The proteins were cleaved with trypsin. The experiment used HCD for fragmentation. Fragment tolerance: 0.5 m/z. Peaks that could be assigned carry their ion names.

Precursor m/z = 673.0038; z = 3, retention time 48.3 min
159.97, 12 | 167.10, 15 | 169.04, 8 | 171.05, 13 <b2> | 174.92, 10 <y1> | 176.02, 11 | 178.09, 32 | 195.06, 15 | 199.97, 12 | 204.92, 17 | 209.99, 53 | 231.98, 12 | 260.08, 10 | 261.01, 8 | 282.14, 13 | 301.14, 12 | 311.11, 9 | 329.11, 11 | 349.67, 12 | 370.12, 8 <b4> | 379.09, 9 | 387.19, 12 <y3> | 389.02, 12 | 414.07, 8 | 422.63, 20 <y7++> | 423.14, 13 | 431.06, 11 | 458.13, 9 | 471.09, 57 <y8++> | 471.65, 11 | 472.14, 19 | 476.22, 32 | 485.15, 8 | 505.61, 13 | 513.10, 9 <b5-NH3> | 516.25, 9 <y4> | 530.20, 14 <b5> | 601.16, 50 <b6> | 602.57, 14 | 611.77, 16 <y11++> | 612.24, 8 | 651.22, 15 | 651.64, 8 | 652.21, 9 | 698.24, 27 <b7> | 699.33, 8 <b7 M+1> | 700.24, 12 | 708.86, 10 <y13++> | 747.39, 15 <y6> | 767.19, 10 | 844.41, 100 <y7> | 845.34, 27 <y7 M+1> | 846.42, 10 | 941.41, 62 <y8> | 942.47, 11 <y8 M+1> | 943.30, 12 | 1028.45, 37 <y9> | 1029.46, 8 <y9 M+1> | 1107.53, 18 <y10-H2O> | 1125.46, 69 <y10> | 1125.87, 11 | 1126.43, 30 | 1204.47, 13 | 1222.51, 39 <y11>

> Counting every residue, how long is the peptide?
Number of residues: 19.

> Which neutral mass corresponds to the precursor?
The m/z less the proton mass (1.00728), all multiplied by 3, is 2015.990 Da.

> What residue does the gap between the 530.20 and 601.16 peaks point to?
Delta = 70.96; match: alanine (A) (residue mass 71.04).

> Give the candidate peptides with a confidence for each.
AVAQC[+57.0215]APPPPSPPC[+57.0215]AELVR (prob. 99%)

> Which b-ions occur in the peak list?
b2, b4, b5, b6 and b7.